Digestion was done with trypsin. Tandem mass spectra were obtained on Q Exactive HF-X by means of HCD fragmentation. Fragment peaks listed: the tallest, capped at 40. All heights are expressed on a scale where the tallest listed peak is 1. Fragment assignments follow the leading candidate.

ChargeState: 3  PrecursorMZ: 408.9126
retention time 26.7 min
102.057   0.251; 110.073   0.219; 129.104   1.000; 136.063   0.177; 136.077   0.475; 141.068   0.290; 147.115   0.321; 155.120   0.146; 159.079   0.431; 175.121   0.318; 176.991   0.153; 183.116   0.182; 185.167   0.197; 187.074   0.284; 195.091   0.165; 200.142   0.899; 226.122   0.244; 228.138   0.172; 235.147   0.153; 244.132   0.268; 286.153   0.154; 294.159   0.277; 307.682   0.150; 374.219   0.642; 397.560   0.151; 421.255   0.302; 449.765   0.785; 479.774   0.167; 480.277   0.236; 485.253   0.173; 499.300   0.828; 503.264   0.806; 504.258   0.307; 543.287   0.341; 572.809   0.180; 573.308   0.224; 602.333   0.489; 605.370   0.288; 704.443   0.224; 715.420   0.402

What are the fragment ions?
* 147.115 = y1 +K
* 605.370 = y6
* 704.443 = y7 +V
* 421.255 = y8^2 +H
* 449.765 = y9^2 +G
* 499.300 = y10^2 +V
* 228.138 = b2 +NL
* 129.104 = y1-18
* 504.258 = b5-17
* 200.142 = a2
* 141.068 = internal TG-18
* 159.079 = internal TG
* 195.091 = internal GH
* 294.159 = internal VGH
* 110.073 = Imm-H

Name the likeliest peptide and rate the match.
NLVGHVTGATKK (confidence 99%)

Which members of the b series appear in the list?
b2.

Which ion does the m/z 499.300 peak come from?
Ion y10^2 is the peak at m/z 499.300: the last 10 residues (VGHVTGATKK), charge 2+.

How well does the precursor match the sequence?
Theoretical m/z = 408.9068, thus error = +14.1 ppm.